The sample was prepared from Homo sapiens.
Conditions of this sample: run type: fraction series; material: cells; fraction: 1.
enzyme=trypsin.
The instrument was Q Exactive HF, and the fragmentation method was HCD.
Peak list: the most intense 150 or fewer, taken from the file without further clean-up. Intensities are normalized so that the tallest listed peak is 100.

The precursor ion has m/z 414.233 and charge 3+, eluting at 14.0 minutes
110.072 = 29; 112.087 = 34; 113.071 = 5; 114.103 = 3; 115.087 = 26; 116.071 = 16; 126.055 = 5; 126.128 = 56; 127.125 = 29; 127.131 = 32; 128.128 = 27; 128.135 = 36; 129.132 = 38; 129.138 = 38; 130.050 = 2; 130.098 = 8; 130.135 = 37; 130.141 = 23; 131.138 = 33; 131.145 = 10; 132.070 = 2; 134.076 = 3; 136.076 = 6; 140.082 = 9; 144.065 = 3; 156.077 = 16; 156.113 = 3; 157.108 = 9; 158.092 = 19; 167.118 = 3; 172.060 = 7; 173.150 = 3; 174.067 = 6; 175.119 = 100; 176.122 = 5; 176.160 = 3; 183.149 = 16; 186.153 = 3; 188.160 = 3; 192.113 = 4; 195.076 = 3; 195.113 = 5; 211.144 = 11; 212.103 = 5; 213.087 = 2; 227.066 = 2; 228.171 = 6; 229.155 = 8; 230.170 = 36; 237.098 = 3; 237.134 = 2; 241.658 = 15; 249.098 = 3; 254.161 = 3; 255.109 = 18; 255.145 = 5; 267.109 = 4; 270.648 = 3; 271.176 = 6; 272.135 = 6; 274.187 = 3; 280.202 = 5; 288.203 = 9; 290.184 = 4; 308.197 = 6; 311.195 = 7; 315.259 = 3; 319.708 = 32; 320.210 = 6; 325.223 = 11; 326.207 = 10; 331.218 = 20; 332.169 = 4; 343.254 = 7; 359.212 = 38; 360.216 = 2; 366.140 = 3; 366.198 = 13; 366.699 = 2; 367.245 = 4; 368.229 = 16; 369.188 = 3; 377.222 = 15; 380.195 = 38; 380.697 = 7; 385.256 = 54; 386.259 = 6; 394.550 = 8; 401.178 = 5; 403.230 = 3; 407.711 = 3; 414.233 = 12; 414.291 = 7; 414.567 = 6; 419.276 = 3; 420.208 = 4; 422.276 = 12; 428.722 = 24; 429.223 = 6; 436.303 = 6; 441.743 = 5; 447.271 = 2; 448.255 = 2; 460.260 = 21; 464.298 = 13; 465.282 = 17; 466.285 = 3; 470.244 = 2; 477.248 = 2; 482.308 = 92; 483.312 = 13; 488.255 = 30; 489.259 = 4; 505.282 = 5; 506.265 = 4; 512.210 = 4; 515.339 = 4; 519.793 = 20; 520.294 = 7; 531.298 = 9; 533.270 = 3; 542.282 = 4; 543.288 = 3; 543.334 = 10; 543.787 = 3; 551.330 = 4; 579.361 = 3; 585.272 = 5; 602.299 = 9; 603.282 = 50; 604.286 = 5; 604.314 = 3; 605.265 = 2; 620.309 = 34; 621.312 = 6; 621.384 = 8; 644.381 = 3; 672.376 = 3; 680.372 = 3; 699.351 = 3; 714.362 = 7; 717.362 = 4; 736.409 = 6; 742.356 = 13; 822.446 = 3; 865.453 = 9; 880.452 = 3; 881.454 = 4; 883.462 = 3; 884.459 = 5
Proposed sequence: (+229.16)-EEDRPPLR
Assignment confidence: 99%
PTMs: a TMT 6/10/11-plex tag on the N-terminus
Elemental formula: C50[13C]4H90N15[15N]O17
Backbone bonds with an ion: 7 of 7
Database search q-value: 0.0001
Protein: Coatomer subunit beta (COPB1, P53618)
Taxon: Homo sapiens
Annotated peaks: y(1) at 175.12 | y(2) at 288.20 | y(3) at 385.26 | y(4) at 482.31 | y(4)++ at 241.66 | y(5)++ at 319.71 | y(6)++ at 377.22 | y(7)++ at 441.74 | b(1) at 359.21 | b(2) at 488.26 | b(3) at 603.28 | b(4)++ at 380.20 | b(5)++ at 428.72 | b(6)++ at 477.25 | y(1)-H2O at 157.11 | y(1)-NH3 at 158.09 | y(2)-NH3 at 271.18 | y(3)-H2O at 367.25 | y(3)-NH3 at 368.23 | y(4)-H2O at 464.30 | y(4)-NH3 at 465.28 | y(5)-NH3 at 621.38 | y(5)-NH3++ at 311.20 | y(6)-NH3 at 736.41 | y(7)-NH3 at 865.45 | b(2)-H2O at 470.24 | b(3)-H2O at 585.27 | b(4)-NH3 at 742.36 | b(5)-NH3++ at 420.21 | a(1) at 331.22 | a(2) at 460.26 | precursor+++ at 414.23 | int PP-CO at 167.12 | int PL-CO at 183.15 | int PP at 195.11 | int PL at 211.14 | int RP at 254.16 | int DR at 272.14 | int PPL at 308.20 | int DRP at 369.19 | int EDR at 401.18 | R-NH3 immonium at 112.09 | cleaved tag at 230.17 | reporter at 126.13 | reporter at 127.13 | reporter at 127.13 | reporter at 128.13 | reporter at 128.14 | reporter at 129.13 | reporter at 129.14 | reporter at 130.14 | reporter at 130.14 | reporter at 131.14 | reporter at 131.15 | y(1) isotope at 176.12 | y(5)++ isotope at 320.21 | b(1) isotope at 360.22 | b(4)++ isotope at 380.70 | y(3) isotope at 386.26 | precursor+++ isotope at 414.57 | b(5)++ isotope at 429.22 | y(4)-NH3 isotope at 466.29 | y(4) isotope at 483.31 | b(2) isotope at 489.26 | b(3) isotope at 604.29